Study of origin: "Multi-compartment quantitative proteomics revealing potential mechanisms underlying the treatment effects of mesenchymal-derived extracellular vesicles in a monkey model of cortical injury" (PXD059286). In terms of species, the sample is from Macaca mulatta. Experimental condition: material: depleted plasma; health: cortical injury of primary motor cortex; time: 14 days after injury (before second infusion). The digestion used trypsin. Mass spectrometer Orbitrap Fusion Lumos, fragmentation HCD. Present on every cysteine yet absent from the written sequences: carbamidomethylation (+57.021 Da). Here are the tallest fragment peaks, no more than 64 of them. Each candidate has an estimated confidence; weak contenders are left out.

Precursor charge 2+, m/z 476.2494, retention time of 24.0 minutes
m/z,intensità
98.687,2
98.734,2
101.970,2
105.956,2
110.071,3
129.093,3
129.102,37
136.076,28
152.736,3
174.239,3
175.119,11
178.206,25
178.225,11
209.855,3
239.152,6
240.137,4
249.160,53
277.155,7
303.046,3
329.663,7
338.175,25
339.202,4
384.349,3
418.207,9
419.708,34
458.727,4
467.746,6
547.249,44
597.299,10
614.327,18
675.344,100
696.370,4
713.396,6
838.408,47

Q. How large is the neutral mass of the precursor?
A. The value is 950.484 Da, the product of (m/z − 1.00728) and 2.

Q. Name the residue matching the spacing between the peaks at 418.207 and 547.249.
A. Peak-to-peak difference 129.042; matches glutamate (E), residue mass 129.043.

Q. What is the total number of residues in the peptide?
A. Length: 7 residues.

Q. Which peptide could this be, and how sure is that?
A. {"IYKENER": "very high"}

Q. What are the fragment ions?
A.
136.076  immonium Y
175.119  y1
249.160  a2
277.155  b2
329.663  y5-NH3(2+)
338.175  y5(2+)
418.207  y3
419.708  y6(2+)
547.249  y4
675.344  y5
838.408  y6

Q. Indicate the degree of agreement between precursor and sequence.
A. By calculation the m/z is 476.2483, which means an error of +2.2 ppm.

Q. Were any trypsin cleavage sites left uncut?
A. The sequence shows 1: after K3.

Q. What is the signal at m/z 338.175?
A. The signal at m/z 338.175 corresponds to y5(2+), namely the last 5 residues (KENER), charge 2+.